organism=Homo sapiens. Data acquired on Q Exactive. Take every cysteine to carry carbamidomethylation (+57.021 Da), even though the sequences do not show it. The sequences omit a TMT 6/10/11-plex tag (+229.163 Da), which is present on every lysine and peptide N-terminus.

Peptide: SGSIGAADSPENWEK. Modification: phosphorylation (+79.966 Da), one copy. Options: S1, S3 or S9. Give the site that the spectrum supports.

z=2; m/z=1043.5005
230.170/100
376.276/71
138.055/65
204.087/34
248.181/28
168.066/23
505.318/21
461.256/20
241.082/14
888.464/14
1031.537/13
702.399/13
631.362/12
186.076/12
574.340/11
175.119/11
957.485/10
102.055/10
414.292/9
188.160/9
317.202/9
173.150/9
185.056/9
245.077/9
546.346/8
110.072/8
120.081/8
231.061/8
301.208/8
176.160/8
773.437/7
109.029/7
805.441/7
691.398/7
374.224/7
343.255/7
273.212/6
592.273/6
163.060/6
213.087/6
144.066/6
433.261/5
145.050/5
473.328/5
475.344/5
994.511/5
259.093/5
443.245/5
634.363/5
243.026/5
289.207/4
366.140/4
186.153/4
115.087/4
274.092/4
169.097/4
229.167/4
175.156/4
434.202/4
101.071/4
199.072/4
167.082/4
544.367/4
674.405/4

S9, not S3, is consistent with b3 at 461.256, b6 at 702.399 and b8 at 888.464. When tested against b3 at 461.256, b6 at 702.399 and b8 at 888.464, the placement at S9 holds and the placement at S1 does not. The modification lies on S9, hence SGSIGAADS[Phospho]PENWEK.

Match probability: 0.99
Fragment ions: [(102.055, "imm(E)"), (230.170, "whole tag"), (289.207, "a1"), (317.202, "b1"), (374.224, "b2"), (376.276, "y1"), (433.261, "a3"), (443.245, "b3-H2O"), (461.256, "b3"), (505.318, "y2"), (546.346, "a4"), (574.340, "b4"), (631.362, "b5"), (674.405, "a6"), (691.398, "y3"), (702.399, "b6"), (773.437, "b7"), (805.441, "y4"), (888.464, "b8"), (957.485, "b9-H3PO4"), (994.511, "prec-H3PO4++"), (1031.537, "y6")]